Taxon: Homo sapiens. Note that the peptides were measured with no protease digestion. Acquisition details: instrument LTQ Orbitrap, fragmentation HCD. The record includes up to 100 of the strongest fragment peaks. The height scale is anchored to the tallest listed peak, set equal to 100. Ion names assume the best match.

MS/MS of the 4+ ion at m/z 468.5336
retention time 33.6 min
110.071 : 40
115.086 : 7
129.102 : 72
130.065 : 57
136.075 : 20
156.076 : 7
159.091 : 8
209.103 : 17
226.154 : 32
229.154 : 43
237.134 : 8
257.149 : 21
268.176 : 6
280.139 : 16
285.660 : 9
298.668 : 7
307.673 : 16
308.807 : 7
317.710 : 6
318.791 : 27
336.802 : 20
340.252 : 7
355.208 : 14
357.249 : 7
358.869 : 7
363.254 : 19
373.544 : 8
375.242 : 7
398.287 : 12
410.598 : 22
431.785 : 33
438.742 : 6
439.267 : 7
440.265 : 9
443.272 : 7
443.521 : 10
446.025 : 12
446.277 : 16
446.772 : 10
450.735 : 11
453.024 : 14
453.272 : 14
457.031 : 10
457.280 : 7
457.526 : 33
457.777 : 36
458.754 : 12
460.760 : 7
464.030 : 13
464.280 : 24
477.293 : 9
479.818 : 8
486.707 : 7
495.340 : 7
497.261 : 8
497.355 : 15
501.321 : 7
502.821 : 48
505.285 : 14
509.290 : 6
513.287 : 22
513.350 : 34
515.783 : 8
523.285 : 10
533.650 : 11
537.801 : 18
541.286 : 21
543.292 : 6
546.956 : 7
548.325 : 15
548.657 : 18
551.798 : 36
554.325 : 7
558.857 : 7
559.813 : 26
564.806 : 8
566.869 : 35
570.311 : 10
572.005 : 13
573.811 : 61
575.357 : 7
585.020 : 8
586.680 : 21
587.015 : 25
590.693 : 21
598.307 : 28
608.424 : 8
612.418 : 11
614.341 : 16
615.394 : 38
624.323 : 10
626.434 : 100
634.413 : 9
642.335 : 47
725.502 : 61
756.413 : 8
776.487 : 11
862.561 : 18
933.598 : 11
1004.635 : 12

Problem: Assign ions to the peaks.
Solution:
110.071: immonium H
159.091: immonium W
209.103: internal AH
226.154: internal PK
229.154: y2
237.134: internal HV
280.139: internal AAH
355.208: b3
357.249: y3
363.254: y6^2
398.287: internal LRK
410.598: y11^3
431.785: y7^2
443.272: y15^4
443.521: y15^4+i
460.760: b8-H2O^2
464.030: parent-H2O^4
464.280: parent-NH3^4
495.340: y4-H2O
497.355: internal VLRK
502.821: y9^2
505.285: b9^2
513.350: y4
541.286: b4
548.325: b14^3
548.657: b14^3+i
564.806: b10-H2O^2
566.869: y10^2
573.811: b10^2
590.693: y15^3
614.341: b11-H2O^2
615.394: y11^2
624.323: b5-H2O
626.434: y5
642.335: b5
725.502: y6
862.561: y7
933.598: y8
1004.635: y9

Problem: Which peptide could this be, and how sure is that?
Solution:
1) TPRWTPKAAHVLRKPI 0.99